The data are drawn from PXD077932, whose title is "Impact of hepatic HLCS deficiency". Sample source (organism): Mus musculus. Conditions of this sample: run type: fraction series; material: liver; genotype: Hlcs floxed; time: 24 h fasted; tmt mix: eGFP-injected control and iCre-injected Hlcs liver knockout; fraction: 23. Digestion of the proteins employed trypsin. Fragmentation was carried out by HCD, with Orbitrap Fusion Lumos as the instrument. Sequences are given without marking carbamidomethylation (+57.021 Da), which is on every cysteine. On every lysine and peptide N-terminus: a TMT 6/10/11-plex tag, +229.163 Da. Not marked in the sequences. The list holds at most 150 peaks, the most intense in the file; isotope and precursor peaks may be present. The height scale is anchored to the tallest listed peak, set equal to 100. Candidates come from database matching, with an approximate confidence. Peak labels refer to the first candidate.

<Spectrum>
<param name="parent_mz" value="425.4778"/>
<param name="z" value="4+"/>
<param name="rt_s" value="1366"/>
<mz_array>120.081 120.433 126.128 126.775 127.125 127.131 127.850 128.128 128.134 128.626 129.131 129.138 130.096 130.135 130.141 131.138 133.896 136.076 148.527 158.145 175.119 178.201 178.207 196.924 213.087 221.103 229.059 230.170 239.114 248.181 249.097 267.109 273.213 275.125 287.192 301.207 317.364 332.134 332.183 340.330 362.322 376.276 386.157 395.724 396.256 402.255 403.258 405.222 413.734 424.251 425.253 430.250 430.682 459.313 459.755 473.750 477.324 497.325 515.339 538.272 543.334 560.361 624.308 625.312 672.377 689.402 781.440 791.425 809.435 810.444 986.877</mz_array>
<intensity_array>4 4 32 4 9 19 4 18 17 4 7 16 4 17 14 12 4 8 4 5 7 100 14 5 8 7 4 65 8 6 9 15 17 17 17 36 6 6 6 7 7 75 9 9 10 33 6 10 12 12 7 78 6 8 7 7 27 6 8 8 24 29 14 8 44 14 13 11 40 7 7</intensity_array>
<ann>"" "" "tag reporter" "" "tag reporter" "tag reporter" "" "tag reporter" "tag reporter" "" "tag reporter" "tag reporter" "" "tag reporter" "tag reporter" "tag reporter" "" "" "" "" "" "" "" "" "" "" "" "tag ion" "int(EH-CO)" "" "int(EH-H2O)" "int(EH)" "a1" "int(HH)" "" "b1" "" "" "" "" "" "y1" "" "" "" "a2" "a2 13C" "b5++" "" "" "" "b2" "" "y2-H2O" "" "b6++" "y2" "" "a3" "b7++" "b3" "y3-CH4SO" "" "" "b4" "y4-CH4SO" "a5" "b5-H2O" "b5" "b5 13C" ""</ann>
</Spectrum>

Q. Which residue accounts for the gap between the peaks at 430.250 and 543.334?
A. The gap equals 113.084 and corresponds to leucine or isoleucine (L/I), which has a residue mass of 113.084.

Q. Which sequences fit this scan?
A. {"AEIEHHEM(+15.99)TK": "99%"}

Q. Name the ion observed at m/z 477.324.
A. The signal at m/z 477.324 is annotated y2: the last 2 residues (TK), charge 1+.

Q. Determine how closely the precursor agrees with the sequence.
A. Compared with the calculated m/z (425.4776), the error amounts to +0.5 ppm.

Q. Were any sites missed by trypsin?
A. None.

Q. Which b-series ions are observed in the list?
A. b1, b2, b3, b4, b5, b6 and b7.